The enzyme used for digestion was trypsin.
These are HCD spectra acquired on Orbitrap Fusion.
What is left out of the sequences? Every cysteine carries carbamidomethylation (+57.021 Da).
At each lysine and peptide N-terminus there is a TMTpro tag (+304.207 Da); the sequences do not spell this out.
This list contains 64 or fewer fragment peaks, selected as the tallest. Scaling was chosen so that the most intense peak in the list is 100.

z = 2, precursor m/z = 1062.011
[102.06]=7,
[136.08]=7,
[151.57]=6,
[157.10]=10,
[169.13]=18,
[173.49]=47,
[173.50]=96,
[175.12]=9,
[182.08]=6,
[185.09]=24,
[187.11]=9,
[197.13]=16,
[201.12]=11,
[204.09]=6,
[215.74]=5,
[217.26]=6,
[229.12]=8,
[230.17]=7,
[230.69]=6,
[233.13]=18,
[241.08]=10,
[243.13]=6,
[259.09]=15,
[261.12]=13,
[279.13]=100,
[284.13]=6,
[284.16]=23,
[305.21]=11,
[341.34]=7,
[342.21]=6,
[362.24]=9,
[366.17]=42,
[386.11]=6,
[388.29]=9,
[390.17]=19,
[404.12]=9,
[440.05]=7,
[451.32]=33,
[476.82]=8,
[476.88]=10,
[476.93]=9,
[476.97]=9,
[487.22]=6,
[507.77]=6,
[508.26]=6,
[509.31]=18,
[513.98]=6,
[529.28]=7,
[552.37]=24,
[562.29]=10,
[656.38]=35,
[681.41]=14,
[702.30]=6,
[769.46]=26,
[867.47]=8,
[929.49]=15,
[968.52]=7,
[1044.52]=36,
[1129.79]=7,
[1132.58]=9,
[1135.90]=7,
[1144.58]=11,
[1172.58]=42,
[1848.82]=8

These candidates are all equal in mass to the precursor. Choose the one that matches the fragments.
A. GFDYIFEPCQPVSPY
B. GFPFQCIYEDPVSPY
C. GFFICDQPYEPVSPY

The answer is C, GFFICDQPYEPVSPY.

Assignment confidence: 0.99
Ion assignments:
| m/z | ion |
|---|---|
| 102.06 | Imm-E |
| 136.08 | Imm-Y |
| 182.08 | y1 |
| 261.12 | y2-H2O |
| 279.13 | y2 |
| 284.16 | int(PVS) |
| 305.21 | cleaved tag |
| 362.24 | b1 |
| 366.17 | y3 |
| 390.17 | int(PYE) |
| 404.12 | int(CDQ) |
| 487.22 | int(PYEP) |
| 509.31 | b2 |
| 562.29 | y5 |
| 656.38 | b3 |
| 769.46 | b4 |
| 929.49 | b5 |
| 1044.52 | b6 |
| 1144.58 | a7 |
| 1172.58 | b7 |